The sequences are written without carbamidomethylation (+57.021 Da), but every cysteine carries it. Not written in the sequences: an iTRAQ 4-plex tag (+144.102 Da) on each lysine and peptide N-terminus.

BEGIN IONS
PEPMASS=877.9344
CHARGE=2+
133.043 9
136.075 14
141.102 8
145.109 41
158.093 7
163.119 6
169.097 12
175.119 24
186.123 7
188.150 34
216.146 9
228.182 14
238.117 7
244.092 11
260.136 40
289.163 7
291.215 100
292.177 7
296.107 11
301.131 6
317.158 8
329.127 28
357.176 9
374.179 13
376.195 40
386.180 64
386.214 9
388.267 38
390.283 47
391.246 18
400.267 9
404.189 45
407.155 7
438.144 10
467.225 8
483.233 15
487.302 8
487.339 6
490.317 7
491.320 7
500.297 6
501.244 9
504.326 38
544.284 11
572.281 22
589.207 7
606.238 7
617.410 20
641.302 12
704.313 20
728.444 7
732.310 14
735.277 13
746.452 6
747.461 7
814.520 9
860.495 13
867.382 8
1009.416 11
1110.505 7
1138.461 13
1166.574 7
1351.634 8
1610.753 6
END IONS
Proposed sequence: DGSPACYNELNVK
Probability correct: 99%
Next best: -
Modifications: only the fixed ones
Formula: C69[13C]6H119N19[15N]2O25S
Monoisotopic mass: 1753.8549 Da
Protein: A disintegrin and metallopeptidase domain 4 (Adam4, Q8CGQ2)
Protein positions: 538-550
Marked peaks: 291.215: y1+, 390.283: y2+, 504.326: y3+, 617.410: y4+, 746.452: y5+, 860.495: y6+, 260.136: b1+, 317.158: b2+, 404.189: b3+, 501.244: b4+, 572.281: b5+, 732.310: b6+, 1009.416: b8+, 1138.461: b9+, 487.302: y3-NH3+, 728.444: y5-H2O+, 386.180: b3-H2O+, 483.233: b4-H2O+, 289.163: a2+, 376.195: a3+, 544.284: a5+, 704.313: a6+, 141.102: int. PA-CO, 169.097: int. PA, 244.092: int. NE, 329.127: int. PAC, 357.176: int. NEL, 407.155: int. YNE, 438.144: int. CYN, 606.238: int. PACYN, 735.277: int. PACYNE, 133.043: imm(C(cam)), 136.075: imm(Y), 145.109: intact tag

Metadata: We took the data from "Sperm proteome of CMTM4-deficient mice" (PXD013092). The sample was prepared from Mus musculus. Experimental condition: material: sperm; itraq mix: Cmtm4 knockout and wild type. Protease: trypsin. Acquired on Q Exactive.